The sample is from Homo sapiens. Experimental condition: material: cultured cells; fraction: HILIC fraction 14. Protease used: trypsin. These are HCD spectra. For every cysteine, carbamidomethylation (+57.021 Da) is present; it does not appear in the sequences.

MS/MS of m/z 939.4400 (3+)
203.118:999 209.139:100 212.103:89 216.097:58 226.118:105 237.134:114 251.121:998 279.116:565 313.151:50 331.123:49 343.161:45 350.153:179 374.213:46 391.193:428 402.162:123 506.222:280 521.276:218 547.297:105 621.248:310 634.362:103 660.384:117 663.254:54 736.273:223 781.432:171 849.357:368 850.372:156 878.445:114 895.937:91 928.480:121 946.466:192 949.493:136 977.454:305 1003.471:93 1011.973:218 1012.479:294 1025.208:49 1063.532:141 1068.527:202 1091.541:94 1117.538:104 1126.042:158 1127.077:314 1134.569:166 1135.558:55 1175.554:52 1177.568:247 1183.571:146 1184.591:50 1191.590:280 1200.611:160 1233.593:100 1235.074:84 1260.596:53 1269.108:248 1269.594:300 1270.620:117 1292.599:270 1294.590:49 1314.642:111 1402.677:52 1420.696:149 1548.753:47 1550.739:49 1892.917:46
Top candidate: FMATNDLMTELQKDSIKLDDDSER as its M+1 isotope (confidence 0.60); alternatively FMATN(deam)DLMTELQKDSIKLDDDSER (confidence 0.30)
Organism: Homo sapiens
Precursor neutral mass: 2815.298 Da (M+1 peak)
Fragment annotation, assuming the first: {"251.121": "a2", "279.116": "b2", "391.193": "y3", "849.357": "y7", "621.248": "y5", "977.454": "y8", "1012.479": "y17 2+ 13C", "506.222": "y4", "1292.599": "y11", "1269.108": "y22 2+", "1177.568": "y10", "736.273": "y6", "1011.973": "y17 2+", "1068.527": "y18 2+", "946.466": "y16 2+", "350.153": "b3", "1126.042": "y19 2+", "1420.696": "y12", "402.162": "internal ATND", "1117.538": "y19-NH3 2+", "1233.593": "y21 2+", "1003.471": "y17-NH3 2+", "895.937": "y15 2+", "216.097": "internal TN", "663.254": "b6-NH3", "1260.596": "y22-NH3 2+", "1402.677": "y12-H2O", "331.123": "internal TND", "1548.753": "y13", "343.161": "internal NDL"}